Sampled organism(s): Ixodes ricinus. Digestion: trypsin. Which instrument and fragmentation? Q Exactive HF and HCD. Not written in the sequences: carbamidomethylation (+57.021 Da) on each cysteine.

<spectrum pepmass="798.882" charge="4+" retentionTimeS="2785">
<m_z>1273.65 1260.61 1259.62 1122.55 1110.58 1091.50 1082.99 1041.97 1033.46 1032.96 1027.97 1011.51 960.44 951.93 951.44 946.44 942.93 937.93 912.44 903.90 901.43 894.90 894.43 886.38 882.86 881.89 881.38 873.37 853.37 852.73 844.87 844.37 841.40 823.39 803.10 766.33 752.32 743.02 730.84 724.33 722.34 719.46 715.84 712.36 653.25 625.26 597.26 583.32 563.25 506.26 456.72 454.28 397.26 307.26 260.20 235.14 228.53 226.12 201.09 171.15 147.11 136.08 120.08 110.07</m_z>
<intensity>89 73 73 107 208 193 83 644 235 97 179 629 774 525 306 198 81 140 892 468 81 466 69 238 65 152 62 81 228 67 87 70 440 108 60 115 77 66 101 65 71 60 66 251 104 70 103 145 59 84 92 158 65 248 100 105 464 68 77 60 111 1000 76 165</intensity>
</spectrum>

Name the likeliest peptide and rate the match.
1) QFYVREEGLHGNCDTLYVVAEEEGHLK: secure

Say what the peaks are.
136.08 Imm-Y; 912.44 y8; 960.44 b16++; 1041.97 b17++; 1011.51 y9; 951.93 b16-NH3++; 903.90 b15++; 894.90 b15-H2O++; 841.40 y7; 951.44 b16-H2O++; 712.36 y6; 1033.46 b17-NH3++; 853.37 b14++; 1110.58 y10; 1091.50 b18++; 110.07 Imm-H; 454.28 y4; 583.32 y5; 147.11 y1; 823.39 y7-H2O; 1122.55 b9; 260.20 y2; 1032.96 b17-H2O++; 456.72 y8++; 1273.65 y11; 844.87 b14-NH3++; 506.26 y9++; 1082.99 b18-NH3++; 201.09 internal AE; 120.08 Imm-F; 1259.62 b10; 844.37 b14-H2O++; 894.43 y8-H2O; 715.84 b12++; 397.26 y3

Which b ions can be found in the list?
b9, b10, b12, b14, b15, b16, b17 and b18.